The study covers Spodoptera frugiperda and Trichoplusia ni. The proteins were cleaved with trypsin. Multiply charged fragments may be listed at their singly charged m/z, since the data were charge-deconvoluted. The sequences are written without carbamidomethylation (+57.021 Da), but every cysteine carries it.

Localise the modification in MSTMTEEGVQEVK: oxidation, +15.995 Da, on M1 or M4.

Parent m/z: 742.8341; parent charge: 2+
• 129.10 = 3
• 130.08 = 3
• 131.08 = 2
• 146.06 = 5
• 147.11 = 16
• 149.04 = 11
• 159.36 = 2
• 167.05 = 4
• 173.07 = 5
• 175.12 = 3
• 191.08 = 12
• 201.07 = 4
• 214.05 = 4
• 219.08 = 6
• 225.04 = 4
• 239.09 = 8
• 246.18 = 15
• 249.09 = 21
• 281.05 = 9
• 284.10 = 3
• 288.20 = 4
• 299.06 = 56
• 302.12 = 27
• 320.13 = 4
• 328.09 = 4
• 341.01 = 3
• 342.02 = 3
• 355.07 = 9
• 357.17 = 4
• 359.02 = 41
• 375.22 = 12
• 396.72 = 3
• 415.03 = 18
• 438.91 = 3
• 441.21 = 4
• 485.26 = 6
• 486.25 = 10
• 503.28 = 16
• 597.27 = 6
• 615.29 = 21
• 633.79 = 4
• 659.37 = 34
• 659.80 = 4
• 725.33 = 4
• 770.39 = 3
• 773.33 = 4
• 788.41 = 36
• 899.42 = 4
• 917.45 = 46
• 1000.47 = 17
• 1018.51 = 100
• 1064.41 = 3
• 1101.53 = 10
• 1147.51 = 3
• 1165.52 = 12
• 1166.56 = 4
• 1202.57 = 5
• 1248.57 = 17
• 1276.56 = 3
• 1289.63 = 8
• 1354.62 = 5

The position is M4, as in MSTM[Oxidation]TEEGVQEVK. The observation of b2 at 219.08, b3 at 320.13 and y10 at 1165.52 is consistent with M4 and inconsistent with M1.

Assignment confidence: high
Ions assigned: 129.10: y1-H2O, 130.08: y1-NH3, 147.11: y1, 191.08: a2, 201.07: b2-H2O, 219.08: b2, 246.18: y2, 249.09: TM[Oxidation] internal, 302.12: b3-H2O, 320.13: b3, 375.22: y3, 485.26: y4-H2O, 486.25: y4-NH3, 503.28: y4, 633.79: y11++, 659.37: y6, 770.39: y7-H2O, 788.41: y7, 899.42: y8-H2O, 917.45: y8, 1000.47: y9-H2O, 1018.51: y9, 1147.51: y10-H2O, 1165.52: y10, 1248.57: y11-H2O